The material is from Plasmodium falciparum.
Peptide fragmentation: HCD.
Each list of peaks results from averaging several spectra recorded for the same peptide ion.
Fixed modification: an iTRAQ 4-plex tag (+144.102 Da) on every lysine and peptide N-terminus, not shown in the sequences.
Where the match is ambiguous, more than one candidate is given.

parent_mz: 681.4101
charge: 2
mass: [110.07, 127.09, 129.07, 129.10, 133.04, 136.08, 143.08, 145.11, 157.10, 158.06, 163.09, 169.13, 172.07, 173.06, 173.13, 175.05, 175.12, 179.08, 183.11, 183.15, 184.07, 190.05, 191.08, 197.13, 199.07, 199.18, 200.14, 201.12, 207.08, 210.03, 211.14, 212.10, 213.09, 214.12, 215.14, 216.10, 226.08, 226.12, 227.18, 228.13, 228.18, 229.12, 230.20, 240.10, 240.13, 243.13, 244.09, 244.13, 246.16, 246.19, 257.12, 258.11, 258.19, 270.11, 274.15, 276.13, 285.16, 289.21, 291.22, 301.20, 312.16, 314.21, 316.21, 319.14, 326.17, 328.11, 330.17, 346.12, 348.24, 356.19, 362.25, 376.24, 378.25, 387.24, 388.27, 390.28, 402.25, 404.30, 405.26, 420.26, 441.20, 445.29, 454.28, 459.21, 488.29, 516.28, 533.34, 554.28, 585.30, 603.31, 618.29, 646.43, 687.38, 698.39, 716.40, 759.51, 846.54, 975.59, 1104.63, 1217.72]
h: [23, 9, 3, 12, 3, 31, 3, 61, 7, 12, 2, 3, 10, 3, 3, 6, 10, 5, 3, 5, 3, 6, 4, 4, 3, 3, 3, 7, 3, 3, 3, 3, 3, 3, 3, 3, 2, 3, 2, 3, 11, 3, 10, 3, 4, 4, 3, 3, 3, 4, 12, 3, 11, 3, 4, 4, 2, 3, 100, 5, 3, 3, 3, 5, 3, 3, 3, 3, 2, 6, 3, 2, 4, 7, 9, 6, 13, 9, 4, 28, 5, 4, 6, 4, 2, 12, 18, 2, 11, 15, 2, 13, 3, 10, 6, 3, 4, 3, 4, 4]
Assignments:
y1 +K	291.22
y2 +E	420.26
y3 +I	533.34
y4 +L	646.43
y5 +I	759.51
y6 +S	846.54
y7 +E	975.59
y8 +E	1104.63
b1 +I	258.19
b2 +E	387.24
b3 +E	516.28
b4 +S	603.31
b5 +I	716.40
y2-H2O	402.25
b4-H2O	585.30
b5-H2O	698.39
a1	230.20
internal-ESI-H2O	312.16
internal-SIL	314.21
internal-EES-H2O	328.11
internal-ESI	330.17
internal-EES	346.12
internal-EESI	459.21
whole tag	145.11
Putative IDs: {"IEESILIEK": 0.99}
Mods: only the fixed ones | Molecular formula: C56[13C]6H108N12[15N]2O19 | Theoretical neutral mass: 1360.8057 Da | Bonds covered: 8 of 8 | Order not shown by the fragments: none